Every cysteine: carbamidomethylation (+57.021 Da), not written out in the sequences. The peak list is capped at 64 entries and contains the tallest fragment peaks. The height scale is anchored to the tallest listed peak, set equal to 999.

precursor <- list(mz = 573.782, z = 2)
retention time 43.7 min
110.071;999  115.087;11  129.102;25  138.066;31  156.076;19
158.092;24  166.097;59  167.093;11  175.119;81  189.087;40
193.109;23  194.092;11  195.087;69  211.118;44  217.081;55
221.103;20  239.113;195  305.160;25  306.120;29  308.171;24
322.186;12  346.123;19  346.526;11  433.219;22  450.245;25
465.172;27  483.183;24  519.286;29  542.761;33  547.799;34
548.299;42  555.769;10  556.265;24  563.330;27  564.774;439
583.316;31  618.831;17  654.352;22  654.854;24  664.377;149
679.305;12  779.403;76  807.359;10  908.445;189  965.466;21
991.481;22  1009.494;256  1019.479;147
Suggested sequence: HTEDTIQFR (very strong)
Chemical formula: C49H75N15O17
Calculated mass: 1145.5465 Da
Explained intensity: 79%
Bond coverage: 8 of 8
Organism: Equus caballus
Precursor neutral mass: 1145.549 Da
Peptide ends: one end was not made by the enzyme
Order not shown by the fragments: none
Assignments:
  110.071 Imm-H
  564.774 prec-H2O^2+
  1009.494 y(8)
  239.113 b(2)
  908.445 y(7)
  664.377 y(5)
  175.119 y(1)
  779.403 y(6)
  217.081 int(DT)
  211.118 a(2)
  189.087 int(DT-CO)
  465.172 b(4)-H2O
  563.330 y(4)
  305.160 y(2)-NH3
  450.245 y(3)
  158.092 y(1)-NH3
  483.183 b(4)
  433.219 y(3)-NH3
  991.481 y(8)-H2O
  221.103 b(2)-H2O
  346.123 int(TED)
  322.186 y(2)
  679.305 b(6)-H2O
  807.359 b(7)-H2O

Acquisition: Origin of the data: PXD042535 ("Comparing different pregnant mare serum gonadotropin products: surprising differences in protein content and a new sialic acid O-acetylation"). This one is from Equus caballus. Proteins were proteolysed with trypsin. What were the spectra measured on? Q Exactive.